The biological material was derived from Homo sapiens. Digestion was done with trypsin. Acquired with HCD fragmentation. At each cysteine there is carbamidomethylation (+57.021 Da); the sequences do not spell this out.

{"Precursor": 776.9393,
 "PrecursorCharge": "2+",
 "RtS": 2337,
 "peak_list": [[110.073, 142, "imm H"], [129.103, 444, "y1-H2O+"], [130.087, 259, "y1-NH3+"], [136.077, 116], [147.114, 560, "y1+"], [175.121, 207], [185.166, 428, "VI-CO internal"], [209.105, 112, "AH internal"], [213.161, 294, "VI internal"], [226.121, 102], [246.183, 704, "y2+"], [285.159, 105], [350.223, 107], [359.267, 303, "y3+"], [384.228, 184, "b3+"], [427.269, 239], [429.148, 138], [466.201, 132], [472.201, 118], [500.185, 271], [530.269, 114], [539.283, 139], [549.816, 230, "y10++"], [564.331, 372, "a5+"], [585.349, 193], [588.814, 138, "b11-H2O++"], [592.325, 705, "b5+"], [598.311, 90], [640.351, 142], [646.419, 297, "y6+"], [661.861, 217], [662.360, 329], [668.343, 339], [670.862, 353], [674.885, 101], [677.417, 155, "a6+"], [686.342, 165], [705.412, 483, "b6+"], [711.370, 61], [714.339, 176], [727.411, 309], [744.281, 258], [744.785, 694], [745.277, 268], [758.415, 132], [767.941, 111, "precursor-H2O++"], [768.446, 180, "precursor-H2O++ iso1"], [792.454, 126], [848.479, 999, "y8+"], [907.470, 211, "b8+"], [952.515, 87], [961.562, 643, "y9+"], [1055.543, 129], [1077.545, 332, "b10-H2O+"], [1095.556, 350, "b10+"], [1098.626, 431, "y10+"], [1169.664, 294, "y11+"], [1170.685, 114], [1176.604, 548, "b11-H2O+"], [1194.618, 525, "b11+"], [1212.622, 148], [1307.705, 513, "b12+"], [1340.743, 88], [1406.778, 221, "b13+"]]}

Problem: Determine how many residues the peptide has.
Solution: Its length is 14 residues.

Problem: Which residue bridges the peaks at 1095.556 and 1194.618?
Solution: Measured gap 99.062 versus residue mass 99.068: a match to valine (V).

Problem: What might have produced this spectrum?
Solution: (carb)-VLQAHISDTSVIVK
Confidence in the match: very strong, 99%
Alternatives: none

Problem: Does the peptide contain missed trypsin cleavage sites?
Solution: Zero missed sites.

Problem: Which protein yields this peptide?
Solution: Keratin, type II cuticular Hb5 (KRT85, P78386), residues 266 to 279.